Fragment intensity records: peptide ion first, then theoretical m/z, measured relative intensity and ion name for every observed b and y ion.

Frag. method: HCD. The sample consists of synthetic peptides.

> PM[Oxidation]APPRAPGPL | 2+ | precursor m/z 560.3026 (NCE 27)
132.102 12 (y1)
229.155 15 (y2)
245.095 61 (b2)
316.133 51 (b3)
383.229 12 (y4)
402.740 16 (y8(2+))
511.776 10 (y10(2+))
707.420 12 (y7)
737.376 14 (b7)
804.473 98 (y8)
875.510 100 (y9)
891.451 14 (b9)
988.503 8 (b10)
1022.545 10 (y10)

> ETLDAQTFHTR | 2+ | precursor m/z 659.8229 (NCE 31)
175.119 23 (y1)
231.098 23 (b2)
276.167 26 (y2)
413.226 28 (y3)
430.722 13 (y7(2+))
459.209 8 (b4)
488.236 15 (y8(2+))
544.778 19 (y9(2+))
560.294 32 (y4)
595.302 18 (y10(2+))
661.342 75 (y5)
789.400 59 (y6)
860.437 68 (y7)
975.464 100 (y8)
1088.548 40 (y9)

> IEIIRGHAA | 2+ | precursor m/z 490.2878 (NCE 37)
161.092 13 (y2)
243.134 55 (b2)
298.151 6 (y3)
355.172 7 (y4)
356.218 5 (b3)
369.224 7 (y7(2+))
410.245 9 (b7(2+))
433.746 6 (y8(2+))
445.764 2 (b8(2+))
511.274 16 (y5)
624.358 41 (y6)
682.425 8 (b6)
737.442 100 (y7)
819.484 16 (b7)
866.484 100 (y8)

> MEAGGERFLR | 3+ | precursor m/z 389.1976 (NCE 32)
175.119 50 (y1)
261.090 8 (b2)
288.203 7 (y2)
296.190 11 (y4(2+))
417.733 21 (y7(2+))
435.271 12 (y3)
453.251 100 (y8(2+))
517.773 79 (y9(2+))
834.458 2 (y7)

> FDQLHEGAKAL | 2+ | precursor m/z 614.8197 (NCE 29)
132.102 18 (y1)
203.139 36 (y2)
263.103 25 (b2)
331.234 20 (y3)
363.201 6 (y7(2+))
391.161 54 (b3)
459.293 17 (y5)
483.772 28 (y9(2+))
504.245 9 (b4)
513.754 38 (b9(2+))
541.285 31 (y10(2+))
549.272 100 (b10(2+))
588.335 19 (y6)
641.304 19 (b5)
725.394 54 (y7)
770.347 23 (b6)
827.368 11 (b7)
838.478 18 (y8)
898.405 45 (b8)
966.537 7 (y9)
1026.500 19 (b9)
1081.564 5 (y10)

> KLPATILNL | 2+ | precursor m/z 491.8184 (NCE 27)
132.102 37 (y1)
242.186 24 (b2)
246.145 65 (y2)
312.708 5 (b6(2+))
359.229 15 (y3)
369.250 11 (b7(2+))
410.276 5 (b4)
426.271 5 (b8(2+))
472.313 4 (y4)
511.324 23 (b5)
624.408 100 (b6)
737.492 71 (b7)
741.451 30 (y7)
851.535 55 (b8)

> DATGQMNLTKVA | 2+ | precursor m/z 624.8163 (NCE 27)
187.071 93 (b2)
189.123 100 (y2)
288.119 72 (b3)
317.218 91 (y3)
345.140 11 (b4)
418.266 68 (y4)
452.750 7 (y8(2+))
473.199 33 (b5)
481.260 6 (y9(2+))
530.758 32 (b10(2+))
531.350 26 (y5)
531.784 36 (y10(2+))
580.292 38 (b11(2+))
604.240 27 (b6)
645.393 52 (y6)
718.282 15 (b7)
776.433 65 (y7)
831.367 48 (b8)
904.492 23 (y8)
932.414 70 (b9)
961.514 85 (y9)
1060.509 30 (b10)
1062.561 37 (y10)

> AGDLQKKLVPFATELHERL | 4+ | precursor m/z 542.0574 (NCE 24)
132.102 11 (y1)
244.093 5 (b3)
334.198 11 (y5(2+))
404.884 53 (y10(3+))
427.758 5 (b8(2+))
477.293 58 (b9(2+))
554.305 11 (y4)
558.296 11 (y9(2+))
606.822 100 (y10(2+))
641.379 5 (y16(3+))
656.356 5 (y11(2+))
679.721 5 (y17(3+))
698.728 11 (y18(3+))
953.578 11 (b9)

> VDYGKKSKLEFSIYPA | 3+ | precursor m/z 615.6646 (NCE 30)
187.108 100 (y2)
215.103 4 (b2)
350.171 5 (y3)
378.166 2 (b3)
563.282 1 (b5)
641.856 3 (y11(2+))
648.353 4 (b11(2+))
691.377 1 (b6)
691.869 7 (b12(2+))
734.414 4 (y13(2+))
748.411 25 (b13(2+))
815.946 10 (y14(2+))
829.943 35 (b14(2+))
1282.704 2 (y11)
1295.699 1 (b11)